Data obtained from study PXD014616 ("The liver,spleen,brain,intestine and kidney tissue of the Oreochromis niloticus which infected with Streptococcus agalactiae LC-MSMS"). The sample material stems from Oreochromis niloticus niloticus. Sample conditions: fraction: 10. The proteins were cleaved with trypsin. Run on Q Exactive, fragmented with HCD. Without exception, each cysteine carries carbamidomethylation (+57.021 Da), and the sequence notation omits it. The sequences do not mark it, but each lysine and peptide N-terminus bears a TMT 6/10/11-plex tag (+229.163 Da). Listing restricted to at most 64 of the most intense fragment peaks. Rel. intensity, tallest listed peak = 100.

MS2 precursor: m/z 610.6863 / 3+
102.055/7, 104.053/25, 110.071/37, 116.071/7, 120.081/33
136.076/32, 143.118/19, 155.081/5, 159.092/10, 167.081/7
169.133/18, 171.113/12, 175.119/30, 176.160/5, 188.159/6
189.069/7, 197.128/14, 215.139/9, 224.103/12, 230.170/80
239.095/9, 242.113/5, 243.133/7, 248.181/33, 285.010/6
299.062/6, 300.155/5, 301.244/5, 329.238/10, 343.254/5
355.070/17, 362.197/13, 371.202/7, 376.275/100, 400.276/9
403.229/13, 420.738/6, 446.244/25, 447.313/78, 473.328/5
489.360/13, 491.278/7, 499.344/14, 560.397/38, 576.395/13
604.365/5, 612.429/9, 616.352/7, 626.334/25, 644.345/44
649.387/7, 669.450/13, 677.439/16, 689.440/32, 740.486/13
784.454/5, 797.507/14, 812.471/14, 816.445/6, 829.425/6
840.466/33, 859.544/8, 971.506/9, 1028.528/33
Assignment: SEPTPVMGIELAK - 99%
Molecular formula: C76[13C]8H142N16[15N]2O24S; Calculated mass: 1829.0374 Da; Bonds covered: 9 of 12; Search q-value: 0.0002; Protein: Regulator of chromosome condensation 1 (RCC1, I3JI30); Taxon: Oreochromis niloticus; Measured neutral mass: 1829.037 Da; Order not shown by the fragments: S1-E2, P3-T4, P5-V6
Ion assignments:
immonium E	102.06
immonium M	104.05
cleaved tag	230.17
int. GIE	300.16
y(1)	376.28
b(2)	446.24
y(2)	447.31
y(3)	560.40
a(4)	616.35
b(4)-H2O	626.33
b(4)	644.35
y(4)	689.44
a(6)	812.47
b(6)	840.47
y(6)	859.54
b(7)	971.51
b(8)	1028.53